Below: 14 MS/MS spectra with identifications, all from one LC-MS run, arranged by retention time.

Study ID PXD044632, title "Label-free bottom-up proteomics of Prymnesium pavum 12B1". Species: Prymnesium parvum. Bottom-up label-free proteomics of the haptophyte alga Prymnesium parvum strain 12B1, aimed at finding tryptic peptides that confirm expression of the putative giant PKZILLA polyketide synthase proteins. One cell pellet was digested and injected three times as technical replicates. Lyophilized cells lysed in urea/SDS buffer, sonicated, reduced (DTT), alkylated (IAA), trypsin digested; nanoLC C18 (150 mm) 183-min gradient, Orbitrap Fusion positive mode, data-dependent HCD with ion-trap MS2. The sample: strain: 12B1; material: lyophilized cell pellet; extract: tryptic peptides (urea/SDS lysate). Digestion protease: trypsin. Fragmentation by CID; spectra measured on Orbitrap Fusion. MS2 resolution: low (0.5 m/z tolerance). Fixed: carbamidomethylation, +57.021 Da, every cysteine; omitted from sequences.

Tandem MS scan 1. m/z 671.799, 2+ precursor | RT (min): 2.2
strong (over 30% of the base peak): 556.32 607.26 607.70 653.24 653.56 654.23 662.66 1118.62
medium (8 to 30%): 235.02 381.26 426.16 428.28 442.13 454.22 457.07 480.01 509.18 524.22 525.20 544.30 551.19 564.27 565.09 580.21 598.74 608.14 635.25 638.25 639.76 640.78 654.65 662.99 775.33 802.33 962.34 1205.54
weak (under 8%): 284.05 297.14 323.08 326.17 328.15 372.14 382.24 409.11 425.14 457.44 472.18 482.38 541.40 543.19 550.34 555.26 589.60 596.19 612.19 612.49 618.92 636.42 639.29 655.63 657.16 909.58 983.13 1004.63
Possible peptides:
* HSNTQYACPHK, confident
PTMs: only the fixed ones
Cleavages seen: 8 of 10
Protein's organism: Prymnesium parvum
Precursor neutral mass: 1341.583 Da
Residues whose order the peaks leave open: N3-Q5
Ion assignments: y2 284.05; y3 381.26; y4-NH3 524.22; y4 541.40; b5-H2O 550.34; b5-NH3 551.19; b10²⁺ 598.74; y5 612.19; p-H2O²⁺ 662.66; y6 775.33; b7 802.33; b8 962.34; y9 1118.62; y10 1205.54

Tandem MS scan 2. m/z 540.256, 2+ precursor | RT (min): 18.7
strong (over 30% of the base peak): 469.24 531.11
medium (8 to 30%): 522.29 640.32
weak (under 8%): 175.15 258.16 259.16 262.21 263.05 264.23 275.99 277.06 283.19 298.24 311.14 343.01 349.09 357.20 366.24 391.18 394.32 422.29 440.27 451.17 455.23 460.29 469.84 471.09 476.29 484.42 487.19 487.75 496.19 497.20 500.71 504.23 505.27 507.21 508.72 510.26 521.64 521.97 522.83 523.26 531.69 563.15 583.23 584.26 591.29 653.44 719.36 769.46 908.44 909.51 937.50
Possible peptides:
* AAPAEGSGYTR, confident
PTMs: none
Cleavages seen: 6 of 10
Protein's organism: Prymnesium parvum
Precursor neutral mass: 1078.497 Da
Residues whose order the peaks leave open: P3-A4, G8-T10
Ion assignments: y1 175.15; b5 440.27; y9-H2O²⁺ 460.29; y9²⁺ 469.24; y4 496.19; b6 497.20; p-H2O²⁺ 531.11; y5 583.23; b7 584.26; y6 640.32; y7 769.46; y9 937.50

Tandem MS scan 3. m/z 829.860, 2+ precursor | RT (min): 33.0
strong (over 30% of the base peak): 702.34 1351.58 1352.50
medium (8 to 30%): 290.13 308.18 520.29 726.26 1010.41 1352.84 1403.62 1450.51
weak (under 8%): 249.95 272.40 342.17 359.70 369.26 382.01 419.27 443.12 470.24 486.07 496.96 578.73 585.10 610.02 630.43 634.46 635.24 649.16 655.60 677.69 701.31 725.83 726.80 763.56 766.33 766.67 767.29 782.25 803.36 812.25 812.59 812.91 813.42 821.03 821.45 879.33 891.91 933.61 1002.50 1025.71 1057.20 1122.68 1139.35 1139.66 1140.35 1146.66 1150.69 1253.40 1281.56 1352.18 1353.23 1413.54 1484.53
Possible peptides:
* HAVPDESCQPYEAR, confident
PTMs: only the fixed ones
Cleavages seen: 7 of 13
Protein's organism: Prymnesium parvum
Precursor neutral mass: 1657.705 Da
Residues whose order the peaks leave open: H1-A2, P4-D5, S7-Q9, P10-E12
Ion assignments: b3-H2O 290.13; b3 308.18; b5 520.29; y5 635.24; b6 649.16; y12²⁺ 726.26; y8 1010.41; y11 1351.58; b12 1413.54; y12 1450.51; b13 1484.53

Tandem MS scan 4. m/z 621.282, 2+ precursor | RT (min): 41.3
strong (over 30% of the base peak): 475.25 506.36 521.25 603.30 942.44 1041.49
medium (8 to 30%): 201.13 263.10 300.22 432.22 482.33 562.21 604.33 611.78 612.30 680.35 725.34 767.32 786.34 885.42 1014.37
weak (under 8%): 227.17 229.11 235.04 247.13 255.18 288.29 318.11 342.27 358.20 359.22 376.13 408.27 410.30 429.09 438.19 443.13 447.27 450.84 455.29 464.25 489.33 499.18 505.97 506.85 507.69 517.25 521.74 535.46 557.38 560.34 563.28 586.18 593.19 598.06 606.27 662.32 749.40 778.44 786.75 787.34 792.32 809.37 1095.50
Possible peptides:
* TVVGCYSPCAK, confident
PTMs: only the fixed ones
Cleavages seen: 7 of 10
Protein's organism: Prymnesium parvum
Precursor neutral mass: 1240.549 Da
Residues whose order the peaks leave open: T1-V2, P8-A10
Ion assignments: b2 201.13; b3 300.22; y4 475.25; b5-H2O 499.18; b5 517.25; y9²⁺ 521.25; y5 562.21; y5 13C 563.28; p-H2O²⁺ 612.30; b6-H2O 662.32; b6 680.35; y6 725.34; b7-H2O 749.40; b7 767.32; y7 885.42; y8 942.44; y9 1041.49; b10 1095.50

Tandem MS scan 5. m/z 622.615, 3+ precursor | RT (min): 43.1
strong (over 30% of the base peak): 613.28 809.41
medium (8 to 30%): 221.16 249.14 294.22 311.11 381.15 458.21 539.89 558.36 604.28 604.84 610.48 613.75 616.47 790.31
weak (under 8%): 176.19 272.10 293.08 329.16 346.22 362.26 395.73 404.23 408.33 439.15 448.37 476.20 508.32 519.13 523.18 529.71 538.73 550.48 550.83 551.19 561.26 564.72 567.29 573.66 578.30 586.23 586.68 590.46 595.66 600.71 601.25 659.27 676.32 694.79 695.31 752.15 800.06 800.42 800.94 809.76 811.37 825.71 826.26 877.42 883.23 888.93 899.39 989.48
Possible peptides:
* FTPNGHTYASGGDDGTIR, fairly confident
PTMs: none
Cleavages seen: 7 of 17
Protein's organism: Prymnesium parvum
Precursor neutral mass: 1864.823 Da
Residues whose order the peaks leave open: F1-T2, N4-A9, D14-R18
Ion assignments: a2 221.16; b2 249.14; b3 346.22; y9²⁺ 439.15; b10²⁺ 538.73; y16³⁺ 539.89; b11-H2O²⁺ 558.36; y5 561.26; b11²⁺ 567.29; y6 676.32; y8 790.31; y16²⁺ 809.41; y9 877.42; b9 989.48

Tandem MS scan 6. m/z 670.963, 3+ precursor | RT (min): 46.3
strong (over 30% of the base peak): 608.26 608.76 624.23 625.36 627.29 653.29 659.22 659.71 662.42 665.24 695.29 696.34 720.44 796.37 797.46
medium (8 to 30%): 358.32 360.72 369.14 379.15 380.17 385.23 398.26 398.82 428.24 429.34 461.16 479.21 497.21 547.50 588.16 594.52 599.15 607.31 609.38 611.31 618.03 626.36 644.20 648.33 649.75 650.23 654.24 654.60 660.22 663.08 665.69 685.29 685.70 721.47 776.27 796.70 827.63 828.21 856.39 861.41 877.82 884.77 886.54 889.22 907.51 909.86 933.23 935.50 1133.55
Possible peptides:
* GADQKAEDDDGLTAYDQAK, confident
PTMs: none
Cleavages seen: 6 of 18
Protein's organism: Prymnesium parvum
Precursor neutral mass: 2009.867 Da
Residues whose order the peaks leave open: G1-D3, K5-L12, D16-K19
Ion assignments: y7²⁺ 398.82; y4 461.16; y15³⁺ 547.50; y11²⁺ or b12-H2O²⁺ 599.15; b12²⁺ 608.26; y5 624.23; y5 13C 625.36; b13²⁺ 659.22; p-H2O³⁺ 665.24; y6 695.29; y6 13C 696.34; y7 796.37; y16²⁺ 884.77

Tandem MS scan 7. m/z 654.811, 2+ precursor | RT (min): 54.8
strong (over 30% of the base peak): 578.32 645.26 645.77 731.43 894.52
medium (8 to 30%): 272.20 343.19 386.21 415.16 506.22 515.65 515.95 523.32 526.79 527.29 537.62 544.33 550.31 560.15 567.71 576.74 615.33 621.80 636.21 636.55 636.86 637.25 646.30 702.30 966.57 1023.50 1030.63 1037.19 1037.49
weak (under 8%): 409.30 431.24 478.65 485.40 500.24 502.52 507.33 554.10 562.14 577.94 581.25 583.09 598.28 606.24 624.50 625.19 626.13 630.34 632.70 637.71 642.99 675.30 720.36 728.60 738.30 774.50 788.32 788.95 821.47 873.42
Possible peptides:
* GVEEYPQYAPR, confident
PTMs: none
Cleavages seen: 8 of 10
Protein's organism: Prymnesium parvum
Precursor neutral mass: 1307.607 Da
Residues whose order the peaks leave open: G1-V2, P10-R11
Ion assignments: y2 272.20; y3 343.19; b4 415.16; y4 506.22; a5 550.31; y9²⁺ 576.74; b5 578.32; p-H2O²⁺ 645.77; b6 675.30; y6 731.43; y7 894.52; b8 966.57; y8 1023.50; b9 1037.49

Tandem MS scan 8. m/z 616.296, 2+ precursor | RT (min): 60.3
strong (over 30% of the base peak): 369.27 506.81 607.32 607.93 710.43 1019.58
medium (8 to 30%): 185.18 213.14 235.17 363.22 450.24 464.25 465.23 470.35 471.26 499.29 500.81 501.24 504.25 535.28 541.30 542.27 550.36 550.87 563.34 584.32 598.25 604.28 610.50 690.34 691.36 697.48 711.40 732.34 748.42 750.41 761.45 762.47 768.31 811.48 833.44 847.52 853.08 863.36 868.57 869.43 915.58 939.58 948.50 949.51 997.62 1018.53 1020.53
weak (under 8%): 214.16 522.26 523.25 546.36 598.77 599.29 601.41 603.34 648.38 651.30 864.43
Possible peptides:
* FSEGTFVTSTR, confident
PTMs: none
Cleavages seen: 7 of 10
Protein's organism: Prymnesium parvum
Precursor neutral mass: 1230.577 Da
Residues whose order the peaks leave open: F1-S2, S9-R11
Ion assignments: b2 235.17; y3 363.22; y4 464.25; y4 13C 465.23; y9²⁺ 499.29; b5-H2O 504.25; b5 522.26; y5-NH3 546.36; y5 563.34; p-H2O²⁺ 607.32; b6-H2O 651.30; y6 710.43; y6 13C 711.40; b7-H2O 750.41; b7 768.31; y7 811.48; y8 868.57; y9 997.62

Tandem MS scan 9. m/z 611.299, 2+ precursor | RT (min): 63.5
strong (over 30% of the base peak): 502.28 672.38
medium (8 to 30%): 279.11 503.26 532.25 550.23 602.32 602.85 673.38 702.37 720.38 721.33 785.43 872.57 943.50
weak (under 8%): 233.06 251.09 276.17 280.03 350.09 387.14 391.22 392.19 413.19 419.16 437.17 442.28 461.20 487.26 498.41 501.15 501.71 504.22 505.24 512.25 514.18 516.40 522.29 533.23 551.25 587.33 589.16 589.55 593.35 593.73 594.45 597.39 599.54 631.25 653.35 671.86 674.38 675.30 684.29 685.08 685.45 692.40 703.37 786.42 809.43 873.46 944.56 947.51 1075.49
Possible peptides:
* YDASIGIPEEK, confident
PTMs: none
Cleavages seen: 7 of 10
Protein's organism: Prymnesium parvum
Precursor neutral mass: 1220.583 Da
Residues whose order the peaks leave open: Y1-D2, G6-I7, P8-E9
Ion assignments: a2 251.09; y2 276.17; b2 279.11; b3 350.09; b4-H2O 419.16; b4 437.17; y4 502.28; y4 13C 503.26; a5 522.29; b5-H2O 532.25; b5-H2O 13C 533.23; b5 550.23; b5 13C 551.25; p-H2O²⁺ 602.32; y6 672.38; y6 13C 673.38; a7 692.40; b7-H2O 702.37; b7 720.38; b7 13C 721.33; y7 785.43; y7 13C 786.42; y8 872.57; y8 13C 873.46; y9 943.50; y9 13C 944.56; b10 1075.49

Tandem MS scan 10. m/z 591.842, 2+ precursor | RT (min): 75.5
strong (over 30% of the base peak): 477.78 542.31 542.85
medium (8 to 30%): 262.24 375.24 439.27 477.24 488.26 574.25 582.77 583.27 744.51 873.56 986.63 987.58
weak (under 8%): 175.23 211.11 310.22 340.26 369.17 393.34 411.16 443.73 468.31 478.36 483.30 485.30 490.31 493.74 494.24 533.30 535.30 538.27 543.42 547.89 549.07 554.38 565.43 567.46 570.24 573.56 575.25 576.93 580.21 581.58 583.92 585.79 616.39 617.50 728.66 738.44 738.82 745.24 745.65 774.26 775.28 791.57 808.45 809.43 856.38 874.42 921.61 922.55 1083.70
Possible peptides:
* VPLEQQLLSR, confident
PTMs: none
Cleavages seen: 9 of 9
Protein's organism: Prymnesium parvum
Precursor neutral mass: 1181.669 Da
Residues whose order the peaks leave open: none
Ion assignments: y1 175.23; y2 262.24; b3 310.22; y3 375.24; b4 439.27; y4 488.26; y9²⁺ 542.31; b5 567.46; p-H2O²⁺ 582.77; y5 616.39; y5 13C 617.50; y6 744.51; b7-NH3 791.57; b7 808.45; b7 13C 809.43; y7 873.56; y7 13C 874.42; b8 921.61; b8 13C 922.55; y8 986.63; y8 13C 987.58; y9 1083.70

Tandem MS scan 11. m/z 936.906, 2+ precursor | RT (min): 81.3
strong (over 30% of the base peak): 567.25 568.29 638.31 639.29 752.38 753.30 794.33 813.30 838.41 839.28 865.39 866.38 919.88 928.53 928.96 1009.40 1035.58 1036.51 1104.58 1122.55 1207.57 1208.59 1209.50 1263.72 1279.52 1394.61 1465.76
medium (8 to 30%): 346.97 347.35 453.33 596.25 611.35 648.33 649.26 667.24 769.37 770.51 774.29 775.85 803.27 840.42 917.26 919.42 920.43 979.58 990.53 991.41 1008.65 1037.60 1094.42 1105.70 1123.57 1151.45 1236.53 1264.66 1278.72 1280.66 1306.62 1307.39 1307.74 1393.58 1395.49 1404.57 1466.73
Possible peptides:
* FTCADAGDGLLNANYDR, confident
PTMs: only the fixed ones
Cleavages seen: 9 of 16
Protein's organism: Prymnesium parvum
Precursor neutral mass: 1871.797 Da
Residues whose order the peaks leave open: F1-A4, G7-D8, G9-L10, Y15-R17
Ion assignments: y3 453.33; y4 567.25; y5 638.31; b6-H2O 648.33; y6 752.38; b8 838.41; y7 865.39; y9 1035.58; y11 1207.57; y12 1278.72; b13 1306.62; y13 1393.58

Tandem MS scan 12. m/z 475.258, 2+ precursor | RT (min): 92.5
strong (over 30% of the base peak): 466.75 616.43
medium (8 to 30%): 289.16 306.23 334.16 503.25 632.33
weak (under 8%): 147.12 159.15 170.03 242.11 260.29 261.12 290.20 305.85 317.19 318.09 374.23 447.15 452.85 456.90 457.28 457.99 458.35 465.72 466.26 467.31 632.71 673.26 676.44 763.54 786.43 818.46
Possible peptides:
* WFLENLK, confident
PTMs: none
Cleavages seen: 5 of 6
Protein's organism: Prymnesium parvum
Precursor neutral mass: 948.501 Da
Residues whose order the peaks leave open: N5-L6
Ion assignments: y1 147.12; a2 306.23; b2-NH3 317.19; b2 334.16; y3 374.23; b3 447.15; p-H2O²⁺ 466.75; y4 503.25; y5 616.43; y6 763.54

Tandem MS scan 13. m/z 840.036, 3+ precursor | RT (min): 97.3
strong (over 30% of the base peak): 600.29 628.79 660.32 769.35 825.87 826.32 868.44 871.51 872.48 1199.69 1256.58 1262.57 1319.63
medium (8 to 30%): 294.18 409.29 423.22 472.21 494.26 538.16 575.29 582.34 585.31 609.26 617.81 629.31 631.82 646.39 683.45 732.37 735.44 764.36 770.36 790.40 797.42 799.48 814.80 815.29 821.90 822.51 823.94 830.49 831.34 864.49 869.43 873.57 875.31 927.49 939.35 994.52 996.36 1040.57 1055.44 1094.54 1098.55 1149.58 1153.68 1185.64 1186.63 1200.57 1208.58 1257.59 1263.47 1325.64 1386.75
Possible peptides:
* MLEGHYVM(ox)DGIGPYAVCAEDFK, fairly confident
* M(ox)LEGHYVMDGIGPYAVCAEDFK, doubtful
PTMs: oxidation on M8
Cleavages seen: 11 of 21
Protein's organism: Prymnesium parvum
Precursor neutral mass: 2517.086 Da
Residues whose order the peaks leave open: M1-V7, M8-G10, P13-Y14, F21-K22
Ion assignments (best match): y2 294.18; y3 409.29; y4 538.16; b10²⁺ 575.29; y10²⁺ 600.29; y5 609.26; y11²⁺ 628.79; b11²⁺ 631.82; b12²⁺ 660.32; y6 769.35; y6 13C 770.36; b14²⁺ 790.40; b15²⁺ 825.87; b7 830.49; y7 868.44; y7 13C 869.43; b16²⁺ 875.31; y8 939.35; b19²⁺ 1055.44; b10 1149.58; y10 1199.69; y10 13C 1200.57; y11 1256.58; y11 13C 1257.59; b11 1262.57; b11 13C 1263.47; b12 1319.63

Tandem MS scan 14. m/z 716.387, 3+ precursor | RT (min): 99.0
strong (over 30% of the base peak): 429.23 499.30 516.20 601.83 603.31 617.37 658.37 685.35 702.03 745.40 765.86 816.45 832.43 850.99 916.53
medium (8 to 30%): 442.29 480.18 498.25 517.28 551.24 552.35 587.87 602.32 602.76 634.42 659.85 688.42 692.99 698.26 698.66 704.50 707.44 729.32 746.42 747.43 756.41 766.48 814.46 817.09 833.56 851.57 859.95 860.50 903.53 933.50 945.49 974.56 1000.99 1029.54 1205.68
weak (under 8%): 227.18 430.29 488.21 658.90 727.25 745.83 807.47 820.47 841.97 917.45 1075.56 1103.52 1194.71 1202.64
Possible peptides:
* AAAGGAALHLAAQVLSGATSPGQK, fairly confident
PTMs: none
Cleavages seen: 10 of 23
Protein's organism: Prymnesium parvum
Precursor neutral mass: 2146.139 Da
Residues whose order the peaks leave open: A1-A12, P21-Q23
Ion assignments: y4 429.23; y4 13C 430.29; a7 442.29; b12²⁺ 488.21; y5-H2O 498.25; y5-NH3 499.30; y5 516.20; y5 13C 517.28; b13²⁺ 552.35; b14²⁺ 601.83; y6 617.37; y7 688.42; b16-H2O²⁺ or y23³⁺ 692.99; b16²⁺ 702.03; y8 745.40; b18²⁺ 765.86; b19-H2O²⁺ 807.47; y9-H2O 814.46; b19²⁺ 816.45; y9 832.43; b20-H2O²⁺ 850.99; b20²⁺ 859.95; y10 945.49; b23²⁺ 1000.99; y23-H2O²⁺ 1029.54; b13 1103.52; b14 1202.64